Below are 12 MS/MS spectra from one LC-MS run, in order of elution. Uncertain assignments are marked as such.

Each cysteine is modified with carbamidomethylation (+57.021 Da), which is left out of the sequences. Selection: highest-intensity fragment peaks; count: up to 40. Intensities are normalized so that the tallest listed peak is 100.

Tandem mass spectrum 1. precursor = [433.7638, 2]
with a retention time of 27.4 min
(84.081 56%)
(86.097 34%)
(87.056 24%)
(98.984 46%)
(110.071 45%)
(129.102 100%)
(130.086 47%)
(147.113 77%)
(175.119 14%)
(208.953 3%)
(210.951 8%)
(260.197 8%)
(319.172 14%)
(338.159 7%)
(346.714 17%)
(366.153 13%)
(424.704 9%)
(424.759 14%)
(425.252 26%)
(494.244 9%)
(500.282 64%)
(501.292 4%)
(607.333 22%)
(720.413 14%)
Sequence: GGNHKLLK
Conf.: leaning, 75%
Observed mass: 865.513 Da
Ion assignments:
147.113: y1
260.197: y2
366.153: b4
494.244: b5
607.333: b6
720.413: b7
129.102: y1-18
130.086: y1-17
87.056: a2
338.159: a4
424.759: precursor-18^2+
425.252: precursor-17^2+
84.081: K-17 immonium
86.097: L/I immonium
110.071: H immonium

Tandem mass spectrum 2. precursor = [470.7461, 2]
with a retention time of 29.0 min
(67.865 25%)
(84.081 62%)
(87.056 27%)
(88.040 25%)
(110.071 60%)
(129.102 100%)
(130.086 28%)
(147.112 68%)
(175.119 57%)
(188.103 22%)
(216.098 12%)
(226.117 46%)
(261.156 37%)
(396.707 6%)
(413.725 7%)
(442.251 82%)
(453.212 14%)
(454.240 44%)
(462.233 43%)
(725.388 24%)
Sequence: none found
Observed mass: 939.478 Da

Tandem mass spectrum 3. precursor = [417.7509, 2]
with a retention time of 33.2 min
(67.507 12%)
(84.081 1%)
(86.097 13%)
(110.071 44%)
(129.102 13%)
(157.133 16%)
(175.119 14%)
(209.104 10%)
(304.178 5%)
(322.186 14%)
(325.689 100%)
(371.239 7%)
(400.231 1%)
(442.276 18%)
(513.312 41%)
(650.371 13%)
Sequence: AIHAAPVR
Conf.: fairly confident, 95%
Theoretical neutral mass: 833.4872 Da
Error: +0.1 ppm
Organism: Pseudomonas putida
Observed mass: 833.487 Da
Order taken from the database: A1-I2, P6-V7
Ion assignments:
175.119: y1
371.239: y3
442.276: y4
513.312: y5
650.371: y6
325.689: y6^2+
322.186: b3
304.178: b3-18
157.133: a2
209.104: int(HA)
86.097: L/I immonium
110.071: H immonium

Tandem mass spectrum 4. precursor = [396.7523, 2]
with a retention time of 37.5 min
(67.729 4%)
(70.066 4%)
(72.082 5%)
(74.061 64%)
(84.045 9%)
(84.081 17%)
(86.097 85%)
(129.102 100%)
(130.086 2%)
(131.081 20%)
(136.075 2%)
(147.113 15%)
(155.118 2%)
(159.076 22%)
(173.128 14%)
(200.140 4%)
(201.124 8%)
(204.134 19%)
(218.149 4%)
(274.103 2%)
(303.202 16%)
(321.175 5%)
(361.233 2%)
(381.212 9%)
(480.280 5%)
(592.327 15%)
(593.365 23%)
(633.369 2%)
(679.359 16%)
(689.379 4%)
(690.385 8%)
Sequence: AKLVYAK
Conf.: fairly confident, 95%
Theoretical neutral mass: 791.4905 Da
Error: -0.6 ppm
Organism: Pseudomonas putida
Observed mass: 791.490 Da
Order taken from the database: none
Ion assignments:
147.113: y1
218.149: y2
381.212: y3
480.280: y4
593.365: y5
361.233: y6^2+
200.140: b2
129.102: y1-18
130.086: y1-17
201.124: y2-17
72.082: V immonium
84.081: K-17 immonium
86.097: L/I immonium
136.075: Y immonium

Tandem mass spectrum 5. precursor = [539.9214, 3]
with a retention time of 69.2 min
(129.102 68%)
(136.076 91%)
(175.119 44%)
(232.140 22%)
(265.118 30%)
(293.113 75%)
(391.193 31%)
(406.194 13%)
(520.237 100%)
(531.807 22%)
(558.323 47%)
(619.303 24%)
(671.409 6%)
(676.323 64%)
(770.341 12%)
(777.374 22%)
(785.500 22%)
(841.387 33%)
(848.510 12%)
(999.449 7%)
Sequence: FRSEYSATGVETDR
Conf.: fairly confident, 95%
Theoretical neutral mass: 1616.7431 Da
Error: -0.4 ppm
Organism: Pseudomonas putida
Observed mass: 1616.742 Da
Order taken from the database: F1-S6, T12-D13
Ion assignments:
175.119: y1
391.193: y3
520.237: y4
619.303: y5
676.323: y6
777.374: y7
770.341: b6
841.387: b7
999.449: b9
265.118: int(EY-28)
293.113: int(EY)
136.076: Y immonium

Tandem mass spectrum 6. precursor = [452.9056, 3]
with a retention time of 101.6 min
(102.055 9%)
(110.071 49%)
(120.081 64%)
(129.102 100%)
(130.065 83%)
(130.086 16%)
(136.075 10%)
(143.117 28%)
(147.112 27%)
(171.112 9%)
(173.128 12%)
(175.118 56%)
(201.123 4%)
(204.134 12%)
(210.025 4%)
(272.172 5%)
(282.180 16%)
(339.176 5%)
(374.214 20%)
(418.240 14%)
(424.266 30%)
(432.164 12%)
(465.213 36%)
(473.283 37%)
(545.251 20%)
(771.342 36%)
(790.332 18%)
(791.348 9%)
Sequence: RCDLPEIVAQR
Conf.: fairly confident, 95%
Theoretical neutral mass: 1355.6980 Da
Error: -2.2 ppm
Organism: Pseudomonas putida
Observed mass: 1355.695 Da
Order taken from the database: R1-D3, P5-E6, A9-Q10
Ion assignments:
175.118: y1
374.214: y3
473.283: y4
432.164: b3
545.251: b4
771.342: b6
102.055: E immonium

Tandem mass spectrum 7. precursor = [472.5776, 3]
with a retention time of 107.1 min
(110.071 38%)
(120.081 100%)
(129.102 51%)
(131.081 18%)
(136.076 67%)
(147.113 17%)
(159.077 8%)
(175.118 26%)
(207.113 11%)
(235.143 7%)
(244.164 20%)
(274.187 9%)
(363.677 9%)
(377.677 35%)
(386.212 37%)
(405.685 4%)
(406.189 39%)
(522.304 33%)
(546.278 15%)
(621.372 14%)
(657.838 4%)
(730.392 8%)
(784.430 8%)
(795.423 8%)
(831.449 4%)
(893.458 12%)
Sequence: TGQVHYALWQRG
Conf.: fairly confident, 85%
Theoretical neutral mass: 1414.7106 Da
Error: +0.3 ppm
Organism: Pseudomonas putida
Observed mass: 1414.711 Da
Order taken from the database: Q3-H5, A7-L8, W9-G12
Ion assignments:
546.278: y4
730.392: y6
893.458: y7
657.838: y11^2+
159.077: b2
131.081: a2
110.071: H immonium
136.076: Y immonium

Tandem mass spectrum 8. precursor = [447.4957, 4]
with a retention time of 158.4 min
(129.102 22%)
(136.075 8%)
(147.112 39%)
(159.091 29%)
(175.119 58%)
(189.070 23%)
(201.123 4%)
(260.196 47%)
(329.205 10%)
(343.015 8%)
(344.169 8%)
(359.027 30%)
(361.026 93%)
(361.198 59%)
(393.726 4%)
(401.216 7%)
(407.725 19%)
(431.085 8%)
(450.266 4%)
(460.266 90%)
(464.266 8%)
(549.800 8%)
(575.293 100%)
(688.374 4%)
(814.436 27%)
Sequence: unassigned
Observed mass: 1785.954 Da

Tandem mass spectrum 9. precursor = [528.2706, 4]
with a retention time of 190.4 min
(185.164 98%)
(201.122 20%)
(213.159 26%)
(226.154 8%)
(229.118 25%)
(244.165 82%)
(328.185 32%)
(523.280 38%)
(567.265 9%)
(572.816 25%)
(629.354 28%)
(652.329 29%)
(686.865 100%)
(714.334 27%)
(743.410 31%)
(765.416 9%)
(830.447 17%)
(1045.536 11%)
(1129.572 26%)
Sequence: unassigned
Observed mass: 2109.053 Da

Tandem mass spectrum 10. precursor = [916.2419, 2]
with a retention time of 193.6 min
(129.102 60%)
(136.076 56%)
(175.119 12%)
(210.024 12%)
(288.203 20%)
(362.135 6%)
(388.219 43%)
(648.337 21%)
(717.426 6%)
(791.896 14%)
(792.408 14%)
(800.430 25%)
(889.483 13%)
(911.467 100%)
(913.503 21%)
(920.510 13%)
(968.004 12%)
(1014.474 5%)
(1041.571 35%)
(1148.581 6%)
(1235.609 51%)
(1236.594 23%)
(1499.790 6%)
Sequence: none found
Observed mass: 1830.469 Da

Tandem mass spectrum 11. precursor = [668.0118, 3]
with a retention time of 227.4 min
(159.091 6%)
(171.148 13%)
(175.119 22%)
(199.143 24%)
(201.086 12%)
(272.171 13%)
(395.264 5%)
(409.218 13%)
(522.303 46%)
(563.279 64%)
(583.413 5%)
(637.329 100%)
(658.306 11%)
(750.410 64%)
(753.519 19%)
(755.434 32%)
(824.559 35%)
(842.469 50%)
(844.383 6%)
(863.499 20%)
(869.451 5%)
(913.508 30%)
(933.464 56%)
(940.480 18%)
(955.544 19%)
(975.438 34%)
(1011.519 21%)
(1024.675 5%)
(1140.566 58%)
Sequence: unassigned
Observed mass: 2001.014 Da

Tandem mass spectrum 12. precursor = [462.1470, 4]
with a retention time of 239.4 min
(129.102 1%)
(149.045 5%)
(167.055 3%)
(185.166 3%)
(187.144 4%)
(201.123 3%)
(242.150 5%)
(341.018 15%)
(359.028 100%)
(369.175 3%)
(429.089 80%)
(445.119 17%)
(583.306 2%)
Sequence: not identified
Observed mass: 1844.559 Da

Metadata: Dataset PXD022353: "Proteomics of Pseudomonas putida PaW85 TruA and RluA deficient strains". The sample was taken from Pseudomonas putida KT2440. Conditions of this sample: strain: PaW85 (KT2440 isogenic); material: whole cells; genotype: rluA deletion; medium: M9 glucose + casamino acids; time: mid-log phase. Proteolysis: trypsin. Note that the instrument was LTQ Orbitrap XL.